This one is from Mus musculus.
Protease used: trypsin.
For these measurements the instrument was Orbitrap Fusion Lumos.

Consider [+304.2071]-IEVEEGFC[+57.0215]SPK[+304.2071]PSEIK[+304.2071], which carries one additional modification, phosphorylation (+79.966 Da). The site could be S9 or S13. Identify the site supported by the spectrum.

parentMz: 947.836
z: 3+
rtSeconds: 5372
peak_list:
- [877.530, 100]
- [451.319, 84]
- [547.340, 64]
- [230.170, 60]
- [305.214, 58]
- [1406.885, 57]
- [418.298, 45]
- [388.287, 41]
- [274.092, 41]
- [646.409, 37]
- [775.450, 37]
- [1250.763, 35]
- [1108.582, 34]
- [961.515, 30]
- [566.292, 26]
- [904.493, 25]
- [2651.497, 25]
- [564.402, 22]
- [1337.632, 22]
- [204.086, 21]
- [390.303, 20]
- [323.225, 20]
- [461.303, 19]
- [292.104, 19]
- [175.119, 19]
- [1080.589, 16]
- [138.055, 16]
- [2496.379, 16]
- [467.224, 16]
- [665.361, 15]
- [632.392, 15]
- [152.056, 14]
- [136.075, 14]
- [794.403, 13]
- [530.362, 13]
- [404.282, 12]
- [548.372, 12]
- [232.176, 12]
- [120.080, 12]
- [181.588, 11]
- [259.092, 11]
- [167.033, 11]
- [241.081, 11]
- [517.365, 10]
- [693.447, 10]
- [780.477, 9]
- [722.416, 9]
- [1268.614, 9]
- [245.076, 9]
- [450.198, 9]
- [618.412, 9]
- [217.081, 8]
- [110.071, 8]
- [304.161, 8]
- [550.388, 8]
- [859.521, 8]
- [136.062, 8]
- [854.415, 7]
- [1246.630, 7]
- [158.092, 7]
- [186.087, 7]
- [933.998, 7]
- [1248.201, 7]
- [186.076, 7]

The modification is assigned to S9: [+304.2071]-IEVEEGFC[+57.0215]S[+79.9663]PK[+304.2071]PSEIK[+304.2071]. Agreement with y4 at 780.477, y5 at 877.530 and y7 at 1406.885 is found for S9 but not for S13.

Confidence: 0.99
Peak identities: 120.080 -> imm(F), 217.081 -> int. SE, 241.081 -> int. EE-H2O, 259.092 -> int. EE, 305.214 -> tag ion, 390.303 -> a1, 418.298 -> b1, 451.319 -> y1, 530.362 -> int. PK[+304.2071], 547.340 -> b2, 564.402 -> y2, 618.412 -> a3, 646.409 -> b3, 693.447 -> y3, 775.450 -> b4, 780.477 -> y4, 859.521 -> y5-H2O, 877.530 -> y5, 904.493 -> b5, 933.998 -> b11-H3PO4 2+, 961.515 -> b6, 1080.589 -> a7, 1108.582 -> b7, 1268.614 -> b8, 1337.632 -> b9-H3PO4, 1406.885 -> y7